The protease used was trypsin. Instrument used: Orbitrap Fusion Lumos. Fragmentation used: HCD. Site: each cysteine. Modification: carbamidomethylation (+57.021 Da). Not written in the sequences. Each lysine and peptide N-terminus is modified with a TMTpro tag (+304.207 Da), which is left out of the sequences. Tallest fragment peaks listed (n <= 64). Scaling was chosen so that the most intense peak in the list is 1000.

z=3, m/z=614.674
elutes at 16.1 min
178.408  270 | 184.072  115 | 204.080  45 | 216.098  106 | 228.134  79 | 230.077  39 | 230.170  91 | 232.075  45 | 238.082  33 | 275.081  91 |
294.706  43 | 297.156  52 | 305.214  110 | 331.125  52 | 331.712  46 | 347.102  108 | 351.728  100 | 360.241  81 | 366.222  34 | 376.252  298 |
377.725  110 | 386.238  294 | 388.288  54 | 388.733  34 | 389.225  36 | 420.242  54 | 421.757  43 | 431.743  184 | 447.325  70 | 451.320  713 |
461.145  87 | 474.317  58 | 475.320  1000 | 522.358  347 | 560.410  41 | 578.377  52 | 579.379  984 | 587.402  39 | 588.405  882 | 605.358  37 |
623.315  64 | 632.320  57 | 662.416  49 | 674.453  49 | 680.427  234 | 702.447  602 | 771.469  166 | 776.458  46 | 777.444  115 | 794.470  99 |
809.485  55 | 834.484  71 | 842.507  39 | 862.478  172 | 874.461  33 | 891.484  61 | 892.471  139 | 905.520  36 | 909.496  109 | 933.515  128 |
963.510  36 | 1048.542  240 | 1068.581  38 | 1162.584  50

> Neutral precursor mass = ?
1841.000 Da. Working: subtract the proton mass 1.00728 from the m/z, then multiply by 3.

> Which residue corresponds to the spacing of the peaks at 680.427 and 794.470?
Delta = 114.043; match: asparagine (N) (residue mass 114.043).

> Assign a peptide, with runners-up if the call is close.
AVINCADNTGAK (99%)

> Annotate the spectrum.
y1 = 451.320, y2 = 522.358, y3 = 579.379, y4 = 680.427, y5 = 794.470, y6 = 909.496, b1 = 376.252, b2 = 475.320, b3 = 588.405, b4 = 702.447, b5 = 862.478, b6 = 933.515, b7 = 1048.542, b8 = 1162.584, y4-H2O = 662.416, y4-H2O^2 = 331.712, y5-H2O = 776.458, y5-NH3 = 777.444, y5-H2O^2 = 388.733, y5-NH3^2 = 389.225, y6-H2O = 891.484, y6-NH3 = 892.471, y7-NH3 = 963.510, a2 = 447.325, a3 = 560.410, a4 = 674.453, a5 = 834.484, a6 = 905.520, CA-CO internal = 204.080, NT internal = 216.098, IN internal = 228.134, DN internal = 230.077, CA internal = 232.075, NC internal = 275.081, DNT internal = 331.125, CAD internal = 347.102, NCAD internal = 461.145, intact tag = 305.214

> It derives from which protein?
Large ribosomal subunit protein uL14 (RPL23, P62829), residues 24 to 35.

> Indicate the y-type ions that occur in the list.
y1, y2, y3, y4, y5 and y6.

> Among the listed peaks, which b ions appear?
b1, b2, b3, b4, b5, b6, b7 and b8.